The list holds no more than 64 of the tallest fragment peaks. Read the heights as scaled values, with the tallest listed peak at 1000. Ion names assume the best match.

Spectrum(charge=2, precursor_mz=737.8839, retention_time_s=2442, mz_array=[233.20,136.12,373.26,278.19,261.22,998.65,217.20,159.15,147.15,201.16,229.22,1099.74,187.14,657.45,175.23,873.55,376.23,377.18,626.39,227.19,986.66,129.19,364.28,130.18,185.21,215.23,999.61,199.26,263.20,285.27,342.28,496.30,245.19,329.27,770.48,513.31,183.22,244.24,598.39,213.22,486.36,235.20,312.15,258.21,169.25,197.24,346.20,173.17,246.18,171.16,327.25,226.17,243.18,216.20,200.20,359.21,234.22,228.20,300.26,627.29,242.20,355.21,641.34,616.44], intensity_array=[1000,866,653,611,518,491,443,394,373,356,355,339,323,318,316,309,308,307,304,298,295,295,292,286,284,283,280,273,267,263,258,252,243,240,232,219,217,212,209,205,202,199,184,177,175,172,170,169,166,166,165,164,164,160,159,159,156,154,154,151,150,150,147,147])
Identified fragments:
233.20	a2
373.26	y3
261.22	b2
998.65	y9
147.15	y1
1099.74	y10
657.45	y6
376.23	b3
129.19	y1-H2O
999.61	y9 isotope
329.27	y6^2
770.48	y7
486.36	y4
258.21	y2-H2O
243.18	b2-H2O
355.21	y3-H2O
Suggested sequence: IFDTPMLGNLPEK
Confidence: very high
Could also be: none close
Modified residues: none; Mass error: -0.3 ppm; Cleavages seen: 8 of 12; Organism: Apis mellifera; Measured neutral mass: 1473.753 Da; Termini: one end was not made by the enzyme; Order not shown by the fragments: I1-F2, P5-M6, G8-N9, P11-E12

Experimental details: Source species: Apis mellifera. Experimental condition: material: hemocytes; extract: cell-surface tryptic shaving peptides. Digestion was done with trypsin. Setup: Orbitrap Exploris 240, HCD. MS2 resolution: low (0.5 m/z tolerance).